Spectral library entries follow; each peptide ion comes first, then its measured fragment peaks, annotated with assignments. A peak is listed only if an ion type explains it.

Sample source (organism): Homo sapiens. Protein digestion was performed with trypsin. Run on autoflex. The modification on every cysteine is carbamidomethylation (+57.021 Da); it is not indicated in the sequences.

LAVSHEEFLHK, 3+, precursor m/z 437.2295
254.650 35 b5^2
284.177 22 y2
324.166 37 int VSH
354.141 20 int SHE
397.257 19 y3
470.235 48 y7^2
505.249 20 y8-NH3^2
513.757 26 b9^2
563.287 100 y9^2
589.797 20 y10-H2O^2
598.806 51 y10^2
599.305 54 y10^2 iso1
673.361 58 y5
785.385 28 y6-NH3
802.409 85 y6
913.432 19 b8
1026.489 26 y8
Assignment confidence: 99%

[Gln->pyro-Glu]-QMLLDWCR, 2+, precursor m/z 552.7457
243.078 2 b2
335.153 2 y2
356.163 8 b3
431.715 3 y6^2
521.226 41 y3
566.270 2 b5-H2O
636.252 100 y4
732.313 4 y5-NH3
749.338 45 y5
862.416 12 y6
Assignment confidence: 99%